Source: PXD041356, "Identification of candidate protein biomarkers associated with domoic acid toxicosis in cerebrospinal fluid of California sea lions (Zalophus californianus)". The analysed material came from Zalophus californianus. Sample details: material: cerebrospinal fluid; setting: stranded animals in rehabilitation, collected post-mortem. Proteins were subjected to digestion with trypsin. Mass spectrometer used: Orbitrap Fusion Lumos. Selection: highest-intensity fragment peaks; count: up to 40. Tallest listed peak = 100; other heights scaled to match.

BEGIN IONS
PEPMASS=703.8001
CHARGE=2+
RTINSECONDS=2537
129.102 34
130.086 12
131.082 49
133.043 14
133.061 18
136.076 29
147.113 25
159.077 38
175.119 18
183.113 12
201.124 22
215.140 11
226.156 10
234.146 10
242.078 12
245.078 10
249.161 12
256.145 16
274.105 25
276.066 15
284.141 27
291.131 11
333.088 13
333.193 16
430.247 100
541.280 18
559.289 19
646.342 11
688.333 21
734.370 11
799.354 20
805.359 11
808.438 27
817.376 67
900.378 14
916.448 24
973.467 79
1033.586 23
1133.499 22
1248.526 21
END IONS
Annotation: 129.102 -> y1-H2O, 130.086 -> y1-NH3, 131.082 -> a2, 133.043 -> imm C(cam), 147.113 -> y1, 159.077 -> b2, 256.145 -> internal PW-CO, 274.105 -> b3, 276.066 -> internal DC[+57.0215], 284.141 -> internal PW, 333.088 -> internal DC[+57.0215]G, 333.193 -> y2, 430.247 -> y3, 541.280 -> y4-H2O, 559.289 -> y4, 688.333 -> y5, 817.376 -> y6, 916.448 -> y7, 973.467 -> y8, 1133.499 -> y9, 1248.526 -> y10
Likeliest peptide: SADC[+57.0215]GVEEEPWK
How sure: confident
Modifications: carbamidomethylation on C4; Precursor mass error: +2.6 ppm; Matched intensity: 69%; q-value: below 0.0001; Taxon: Zalophus californianus